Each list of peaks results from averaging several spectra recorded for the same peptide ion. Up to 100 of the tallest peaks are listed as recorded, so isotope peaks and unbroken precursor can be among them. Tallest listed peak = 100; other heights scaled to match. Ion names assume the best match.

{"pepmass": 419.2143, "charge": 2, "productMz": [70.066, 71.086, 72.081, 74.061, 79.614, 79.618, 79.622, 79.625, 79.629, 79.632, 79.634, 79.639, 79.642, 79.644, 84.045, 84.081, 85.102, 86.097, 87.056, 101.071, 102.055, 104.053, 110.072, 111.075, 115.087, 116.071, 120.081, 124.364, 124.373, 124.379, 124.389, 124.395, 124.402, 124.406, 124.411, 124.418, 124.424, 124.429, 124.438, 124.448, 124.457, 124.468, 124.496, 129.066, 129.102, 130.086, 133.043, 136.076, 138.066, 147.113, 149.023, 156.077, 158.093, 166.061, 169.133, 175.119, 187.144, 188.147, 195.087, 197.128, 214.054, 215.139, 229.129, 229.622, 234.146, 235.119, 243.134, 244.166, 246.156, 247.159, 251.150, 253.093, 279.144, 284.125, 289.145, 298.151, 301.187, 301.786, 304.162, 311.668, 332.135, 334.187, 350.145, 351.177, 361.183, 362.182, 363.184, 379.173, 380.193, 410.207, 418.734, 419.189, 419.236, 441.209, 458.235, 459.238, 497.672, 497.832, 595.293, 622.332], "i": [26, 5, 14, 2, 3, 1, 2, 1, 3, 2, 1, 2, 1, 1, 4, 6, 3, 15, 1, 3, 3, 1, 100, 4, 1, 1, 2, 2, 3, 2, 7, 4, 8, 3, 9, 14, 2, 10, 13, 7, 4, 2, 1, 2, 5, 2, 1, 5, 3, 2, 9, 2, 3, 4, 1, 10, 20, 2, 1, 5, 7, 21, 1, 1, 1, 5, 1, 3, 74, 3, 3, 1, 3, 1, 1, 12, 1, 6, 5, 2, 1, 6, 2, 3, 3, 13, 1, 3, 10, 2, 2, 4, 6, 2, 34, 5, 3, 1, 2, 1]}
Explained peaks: 175.119 -> y1 +R | 246.156 -> y2 +A | 361.183 -> y3 +D | 458.235 -> y4 +P | 229.622 -> y4^2 | 595.293 -> y5 +H | 298.151 -> y5^2 | 243.134 -> b2 +EI | 380.193 -> b3 +H | 158.093 -> y1-17 | 229.129 -> y2-17 | 441.209 -> y4-17 | 289.145 -> y5-18^2 | 362.182 -> b3-18 | 102.055 -> a1 | 215.139 -> a2 | 410.207 -> precursor-18^2 | 235.119 -> int(HP) | 251.150 -> int(IH) | 284.125 -> int(PDA) | 350.145 -> int(HPD) | 70.066 -> immonium P | 84.045 -> immonium E-18 | 86.097 -> immonium L/I | 110.072 -> immonium H | 111.075 -> immonium H isotope | 247.159 -> y2 isotope | 363.184 -> b3-18 isotope | 459.238 -> y4 isotope
Candidate: EIHPDAR (prob. 99%)
PTMs: none | Molecular formula: C35H56N12O12 | From protein: Thiazole synthase (thiG, P30139) | Protein positions: 97-103 | Organism: Escherichia coli | Residues the ladder does not order: E1-I2

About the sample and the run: Material from Escherichia coli was analysed. Fragmentation by HCD.